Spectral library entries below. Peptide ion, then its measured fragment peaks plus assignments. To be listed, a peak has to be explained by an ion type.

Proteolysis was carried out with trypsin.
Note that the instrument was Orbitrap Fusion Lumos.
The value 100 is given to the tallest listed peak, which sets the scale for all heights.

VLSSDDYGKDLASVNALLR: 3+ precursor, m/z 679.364
- 157.134   9 (int. LA-CO)
- 173.129   6 (int. LS-CO)
- 175.119   24 (y1)
- 185.128   6 (int. LA)
- 185.165   100 (a2)
- 186.124   9 (int. GK)
- 201.123   16 (int. LS)
- 213.160   38 (b2)
- 229.120   5 (int. DL)
- 288.204   7 (y2)
- 300.156   15 (int. DLA)
- 318.094   7 (int. SDD)
- 401.288   7 (y3)
- 405.126   15 (int. SSDD)
- 464.213   6 (int. DYGK)
- 472.326   10 (y4)
- 586.368   40 (y5)
- 600.356   5 (y11(2+))
- 628.871   8 (y12(2+))
- 685.434   16 (y6)
- 710.401   10 (y13(2+))
- 710.905   10 (y13(2+) iso1)
- 767.917   6 (y14(2+))
- 768.416   8 (y14(2+) iso1)
- 772.469   54 (y7)
- 825.435   7 (y15(2+))
- 843.505   54 (y8)
- 868.947   11 (y16(2+))
- 903.459   8 (y17-H2O(2+))
- 912.462   70 (y17(2+))
- 956.589   33 (y9)
- 969.003   14 (y18(2+))
- 1071.616   64 (y10)
- 1080.485   7 (b10)
- 1199.714   11 (y11)
- 1256.730   34 (y12)
- 1419.807   6 (y13)
Reliability: 99%